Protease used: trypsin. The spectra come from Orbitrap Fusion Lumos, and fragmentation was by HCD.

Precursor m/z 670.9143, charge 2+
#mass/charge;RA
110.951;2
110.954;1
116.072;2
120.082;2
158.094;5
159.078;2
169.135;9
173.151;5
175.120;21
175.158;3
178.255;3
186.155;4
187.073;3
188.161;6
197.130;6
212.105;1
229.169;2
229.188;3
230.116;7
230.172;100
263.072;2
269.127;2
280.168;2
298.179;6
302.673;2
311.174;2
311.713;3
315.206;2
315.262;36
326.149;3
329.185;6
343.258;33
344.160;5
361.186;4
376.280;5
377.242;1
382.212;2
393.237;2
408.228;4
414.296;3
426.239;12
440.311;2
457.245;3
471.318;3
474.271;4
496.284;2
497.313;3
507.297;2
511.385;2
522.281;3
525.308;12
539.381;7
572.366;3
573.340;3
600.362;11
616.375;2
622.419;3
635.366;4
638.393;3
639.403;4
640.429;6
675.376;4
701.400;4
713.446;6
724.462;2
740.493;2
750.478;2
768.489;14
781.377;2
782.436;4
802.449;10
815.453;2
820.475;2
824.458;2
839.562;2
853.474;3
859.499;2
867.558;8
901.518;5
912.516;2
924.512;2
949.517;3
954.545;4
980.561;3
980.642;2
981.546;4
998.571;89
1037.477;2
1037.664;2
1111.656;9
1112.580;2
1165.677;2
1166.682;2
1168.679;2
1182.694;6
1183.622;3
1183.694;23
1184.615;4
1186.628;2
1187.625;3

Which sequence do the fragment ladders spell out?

The precursor appears at m/z 670.9143 with charge 2+; its neutral mass is 1339.814 Da.

y ladder as read from the C-terminus, with water plus a proton (19.018) as the base:
y1 175.120: +156.102 = R
y? 361.186: +186.066 = a mass that would fit W, or A + D, or E + G
y? 474.271: +113.085 = L/I
y? 573.340: +99.069 = V
y? 701.400: +128.060 = Q
y? 802.449: +101.049 = T
y? 901.518: +99.069 = V
y? 998.571: +97.053 = P
The last y ion falls 342.25 short of MH+, which corresponds to L/I with the terminal +229.16

With a proton (1.007) as the starting point, the b ladder from the N-terminus reads:
b1 343.258: +342.251 = L/I with the terminal +229.16
b2 440.311: +97.053 = P
b3 539.381: +99.070 = V
b4 640.429: +101.048 = T
b5 768.489: +128.060 = Q
b6 867.558: +99.069 = V
b7 980.642: +113.084 = L/I
b8 1037.664: +57.022 = G
What remains between the final b ion and the whole peptide (MH+, less water)? 285.15 = a mass that would fit E + R, or V + W

From b 1037.664, y 175.120 and the neutral mass: 129.04 = E

The peptide that matches is [TMT6plex]-LPVTQVIGER, with a calculated mass of 1339.803 Da. The masses do not tell L from I, so that choice is not read from the ladders.

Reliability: very strong
Fragment assignments: 175.120 -> y1 | 361.186 -> y3 | 474.271 -> y4 | 573.340 -> y5 | 701.400 -> y6 | 802.449 -> y7 | 901.518 -> y8 | 998.571 -> y9 | 343.258 -> b1 | 440.311 -> b2 | 539.381 -> b3 | 640.429 -> b4 | 768.489 -> b5 | 867.558 -> b6 | 980.642 -> b7 | 1037.664 -> b8 | 158.094 -> y1-NH3 | 344.160 -> y3-NH3 | 457.245 -> y4-NH3 | 980.561 -> y9-H2O | 981.546 -> y9-NH3 | 622.419 -> b4-H2O | 750.478 -> b5-H2O | 315.262 -> a1 | 511.385 -> a3 | 740.493 -> a5 | 839.562 -> a6 | 159.078 -> internal GE-CO | 169.135 -> internal PV-CO | 187.073 -> internal GE | 197.130 -> internal PV | 212.105 -> internal TQ-H2O | 230.116 -> internal TQ | 280.168 -> internal PVT-H2O | 298.179 -> internal PVT | 311.174 -> internal VTQ-H2O | 329.185 -> internal VTQ | 426.239 -> internal PVTQ | 525.308 -> internal PVTQV | 638.393 -> internal PVTQVI | 230.172 -> intact tag